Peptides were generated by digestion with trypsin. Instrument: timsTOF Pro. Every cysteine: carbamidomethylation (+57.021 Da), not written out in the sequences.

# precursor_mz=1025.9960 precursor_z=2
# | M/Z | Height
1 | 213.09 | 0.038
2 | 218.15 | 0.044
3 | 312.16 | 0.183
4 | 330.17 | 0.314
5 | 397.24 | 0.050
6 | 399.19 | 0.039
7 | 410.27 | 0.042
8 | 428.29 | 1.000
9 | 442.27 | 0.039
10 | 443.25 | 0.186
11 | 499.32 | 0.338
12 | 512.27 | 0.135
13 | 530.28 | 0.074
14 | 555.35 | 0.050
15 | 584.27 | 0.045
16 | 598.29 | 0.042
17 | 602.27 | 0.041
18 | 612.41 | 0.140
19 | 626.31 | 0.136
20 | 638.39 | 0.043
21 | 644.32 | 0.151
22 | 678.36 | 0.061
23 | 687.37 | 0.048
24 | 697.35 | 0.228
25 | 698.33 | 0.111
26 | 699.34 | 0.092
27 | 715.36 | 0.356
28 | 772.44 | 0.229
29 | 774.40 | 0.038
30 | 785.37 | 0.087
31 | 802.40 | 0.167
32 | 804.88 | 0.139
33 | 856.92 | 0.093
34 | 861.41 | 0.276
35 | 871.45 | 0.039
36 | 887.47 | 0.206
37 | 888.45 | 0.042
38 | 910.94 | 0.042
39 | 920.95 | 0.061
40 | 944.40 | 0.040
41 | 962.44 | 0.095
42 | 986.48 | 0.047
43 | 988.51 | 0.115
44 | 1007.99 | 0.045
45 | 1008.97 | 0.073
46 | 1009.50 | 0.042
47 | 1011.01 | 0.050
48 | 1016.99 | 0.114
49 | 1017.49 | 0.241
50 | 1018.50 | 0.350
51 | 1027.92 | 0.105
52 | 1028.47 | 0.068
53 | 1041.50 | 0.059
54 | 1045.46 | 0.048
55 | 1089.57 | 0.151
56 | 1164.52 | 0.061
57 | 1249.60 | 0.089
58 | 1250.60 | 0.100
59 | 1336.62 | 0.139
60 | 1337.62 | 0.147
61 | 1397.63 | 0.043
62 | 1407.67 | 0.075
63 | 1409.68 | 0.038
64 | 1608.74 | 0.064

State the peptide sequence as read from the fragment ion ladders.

The neutral mass of the precursor (m/z 1025.9960, 2+) is 2049.977 Da.

y fragments, read from the C-terminus, starting with one water and one proton (19.018):
y2 218.15: +199.13 = a gap, perhaps A + K
y4 428.29: +210.14 = a gap, perhaps L/I + P
y5 499.32: +71.03 = A
y6 612.41: +113.09 = L/I
y7 772.44: +160.03 = C(+57.02)
y8 887.47: +115.03 = a gap consistent with D
y9 988.51: +101.04 = T
y10 1089.57: +101.06 = T
y11 1249.60: +160.03 = C(+57.02)
y12 1336.62: +87.02 = S
y13 1407.67: +71.05 = A
y15 1608.74: +201.07 = a gap, perhaps N + S
From the final y ion to the full peptide (MH+): 442.24 = an open gap

For the b series, read from the N-terminus and start from a proton (1.007):
b? 330.17: +329.16 = an open gap
b? 443.25: +113.08 = L/I
b? 530.28: +87.03 = S
b? 644.32: +114.04 = N
b? 715.36: +71.04 = A
b? 802.40: +87.04 = S
b? 962.44: +160.04 = C(+57.02)
b? 1164.52: +202.08 = a gap, perhaps A + M, or T + T

Putting the steps together: (329.16 Da)LSNASCTT(115.03 Da)CLA(210.14 Da)(199.13 Da). This is not a full sequence. L = Leu or Ile.

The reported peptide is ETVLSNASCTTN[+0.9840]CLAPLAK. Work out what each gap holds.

- ETV: calculated 329.159, observed 329.16
- N[+0.9840]: calculated 115.027, observed 115.03
- PL: calculated 210.137, observed 210.14
- AK: calculated 199.132, observed 199.13
Whole peptide: calculated 2049.971 Da, measured 2049.977.

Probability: 99%
What each peak is:
213.09: b2-H2O
218.15: y2
312.16: b3-H2O
330.17: b3
428.29: y4
443.25: b4
499.32: y5
512.27: b5-H2O
530.28: b5
612.41: y6
626.31: b6-H2O
644.32: b6
687.37: a7
697.35: b7-H2O
698.33: b7-NH3
715.36: b7
772.44: y7
774.40: a8
785.37: b8-NH3
802.40: b8
804.88: y15²⁺
861.41: y16²⁺
887.47: y8
910.94: y17²⁺
944.40: b9-H2O
962.44: b9
988.51: y9
1016.99: precursor-H2O²⁺
1017.49: precursor-NH3²⁺
1045.46: b10-H2O
1089.57: y10
1164.52: b11
1249.60: y11
1250.60: y11 iso1
1336.62: y12
1337.62: y12 iso1
1407.67: y13
1608.74: y15